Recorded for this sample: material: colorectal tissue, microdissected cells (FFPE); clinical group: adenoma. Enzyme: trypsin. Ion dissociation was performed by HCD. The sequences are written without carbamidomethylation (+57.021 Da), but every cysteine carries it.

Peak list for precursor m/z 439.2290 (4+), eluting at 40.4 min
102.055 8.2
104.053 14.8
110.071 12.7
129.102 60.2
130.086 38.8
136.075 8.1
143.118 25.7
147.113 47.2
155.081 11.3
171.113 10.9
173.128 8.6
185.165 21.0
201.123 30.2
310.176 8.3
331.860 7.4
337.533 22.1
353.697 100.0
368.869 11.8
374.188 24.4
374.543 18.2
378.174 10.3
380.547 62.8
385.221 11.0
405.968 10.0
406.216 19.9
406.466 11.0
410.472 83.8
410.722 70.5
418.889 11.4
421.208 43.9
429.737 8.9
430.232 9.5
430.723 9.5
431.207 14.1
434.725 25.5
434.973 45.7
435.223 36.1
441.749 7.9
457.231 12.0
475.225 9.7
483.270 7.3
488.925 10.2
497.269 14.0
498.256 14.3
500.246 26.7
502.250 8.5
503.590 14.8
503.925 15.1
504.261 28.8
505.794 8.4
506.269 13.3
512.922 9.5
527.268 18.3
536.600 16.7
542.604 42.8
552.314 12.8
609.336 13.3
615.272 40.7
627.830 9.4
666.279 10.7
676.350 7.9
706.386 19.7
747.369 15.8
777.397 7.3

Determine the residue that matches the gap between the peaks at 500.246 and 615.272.
Taking the difference yields 115.026, in agreement with aspartate (D), residue mass 115.027.

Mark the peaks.
410.472 y13(4+) | 410.722 y13(4+) 13C | 380.547 y9(3+) | 129.102 y1-H2O | 147.113 y1 | 434.973 precursor-NH3(4+) | 615.272 b5 | 130.086 y1-NH3 | 435.223 precursor-NH3(4+) 13C | 201.123 a2 | 500.246 b4 | 434.725 precursor-H2O(4+) | 337.533 y8(3+) | 536.600 b13(3+) | 110.071 H immonium | 457.231 y11(3+) | 418.889 y10(3+) | 385.221 b3 | 475.225 b11(3+) | 512.922 b12(3+) | 627.830 y10(2+) | 505.794 y8(2+) | 102.055 E immonium

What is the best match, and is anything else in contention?
DLRN[Deamidated]DEHTRRELAK, 99%